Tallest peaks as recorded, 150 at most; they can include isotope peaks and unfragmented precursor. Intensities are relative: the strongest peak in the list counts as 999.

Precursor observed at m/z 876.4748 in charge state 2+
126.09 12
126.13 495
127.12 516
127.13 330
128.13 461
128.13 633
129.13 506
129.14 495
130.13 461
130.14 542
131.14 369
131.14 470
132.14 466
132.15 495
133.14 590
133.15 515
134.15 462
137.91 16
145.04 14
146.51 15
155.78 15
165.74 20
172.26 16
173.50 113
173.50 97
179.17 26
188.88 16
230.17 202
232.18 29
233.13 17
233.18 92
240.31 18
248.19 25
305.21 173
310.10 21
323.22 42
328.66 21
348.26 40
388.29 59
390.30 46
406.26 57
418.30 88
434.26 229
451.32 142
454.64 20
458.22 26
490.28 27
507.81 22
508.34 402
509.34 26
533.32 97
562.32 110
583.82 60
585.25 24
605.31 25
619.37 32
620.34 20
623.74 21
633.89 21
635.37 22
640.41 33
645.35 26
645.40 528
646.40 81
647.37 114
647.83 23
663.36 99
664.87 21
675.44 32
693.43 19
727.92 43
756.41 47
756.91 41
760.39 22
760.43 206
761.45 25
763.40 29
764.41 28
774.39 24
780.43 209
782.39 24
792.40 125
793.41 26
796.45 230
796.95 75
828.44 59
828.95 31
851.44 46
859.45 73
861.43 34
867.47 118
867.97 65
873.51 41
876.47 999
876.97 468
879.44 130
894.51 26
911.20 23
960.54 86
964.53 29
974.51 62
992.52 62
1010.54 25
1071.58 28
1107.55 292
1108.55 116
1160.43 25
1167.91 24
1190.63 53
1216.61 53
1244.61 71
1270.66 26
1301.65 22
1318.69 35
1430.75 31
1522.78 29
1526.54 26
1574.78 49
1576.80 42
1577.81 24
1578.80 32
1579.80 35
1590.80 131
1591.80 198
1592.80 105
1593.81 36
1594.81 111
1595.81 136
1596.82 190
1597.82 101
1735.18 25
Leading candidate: (tmtpro)-EQTESIDHGK(tmtpro), secure
Molecular formula: C62[13C]14H124N16[15N]4O26 | Monoisotopic mass: 1750.9347 Da | Error: +0.2 ppm | Share of listed intensity explained: 76% | Bonds covered: 9 of 9 | Precursor neutral mass: 1750.935 Da
Peak annotations:
mz,ion
126.13,reporter ion
127.12,reporter ion
127.13,reporter ion
128.13,reporter ion
128.13,reporter ion
129.13,reporter ion
129.14,reporter ion
130.13,reporter ion
130.14,reporter ion
131.14,reporter ion
131.14,reporter ion
132.14,reporter ion
132.15,reporter ion
133.14,reporter ion
133.15,reporter ion
134.15,reporter ion
305.21,cleaved tag
406.26,a1
434.26,b1
451.32,y1
508.34,y2
509.34,y2 M+1
562.32,b2
635.37,a3
645.35,b3-H2O
645.40,y3
646.40,y3 M+1
663.36,b3
760.43,y4
764.41,a4
774.39,b4-H2O
792.40,b4
793.41,b4 M+1
851.44,a5
861.43,b5-H2O
867.47,p-H2O^2
867.97,p-H2O^2 M+1
873.51,y5
876.47,p^2
876.97,p^2 M+1
879.44,b5
960.54,y6
964.53,a6
974.51,b6-H2O
992.52,b6
1071.58,y7-H2O
1107.55,b7
1108.55,b7 M+1
1190.63,y8
1216.61,a8
1244.61,b8
1318.69,y9

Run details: Organism(s): Rattus norvegicus. Protein cleavage by trypsin. Fragmentation was carried out by HCD, with Orbitrap Fusion as the instrument.